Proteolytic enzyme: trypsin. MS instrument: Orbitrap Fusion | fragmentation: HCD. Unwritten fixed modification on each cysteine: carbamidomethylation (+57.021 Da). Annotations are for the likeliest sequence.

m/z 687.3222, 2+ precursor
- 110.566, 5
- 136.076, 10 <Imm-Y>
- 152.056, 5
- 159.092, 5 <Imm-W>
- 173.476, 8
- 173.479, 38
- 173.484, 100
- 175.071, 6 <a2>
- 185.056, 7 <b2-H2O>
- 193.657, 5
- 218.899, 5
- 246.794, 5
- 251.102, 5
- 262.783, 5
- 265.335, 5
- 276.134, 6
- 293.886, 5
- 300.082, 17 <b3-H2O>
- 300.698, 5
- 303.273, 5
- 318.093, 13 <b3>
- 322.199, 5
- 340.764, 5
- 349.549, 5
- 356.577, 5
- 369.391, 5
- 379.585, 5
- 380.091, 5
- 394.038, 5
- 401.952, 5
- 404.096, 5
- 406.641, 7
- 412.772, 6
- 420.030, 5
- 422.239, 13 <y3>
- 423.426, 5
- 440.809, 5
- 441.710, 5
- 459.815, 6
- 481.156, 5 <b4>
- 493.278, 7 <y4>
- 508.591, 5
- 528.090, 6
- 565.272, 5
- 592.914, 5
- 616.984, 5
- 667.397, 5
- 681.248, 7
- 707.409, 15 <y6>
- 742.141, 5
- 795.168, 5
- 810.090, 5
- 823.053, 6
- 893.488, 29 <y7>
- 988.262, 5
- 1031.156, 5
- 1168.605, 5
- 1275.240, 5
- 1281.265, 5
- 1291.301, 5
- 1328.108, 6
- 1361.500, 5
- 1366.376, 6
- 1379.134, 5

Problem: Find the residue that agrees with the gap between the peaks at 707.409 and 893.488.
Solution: The difference is 186.079, which corresponds to tryptophan (W), residue mass 186.079.

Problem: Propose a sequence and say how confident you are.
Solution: DSDYWTLAFQK
P(correct): 0.99

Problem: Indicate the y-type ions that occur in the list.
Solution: y3, y4, y6 and y7.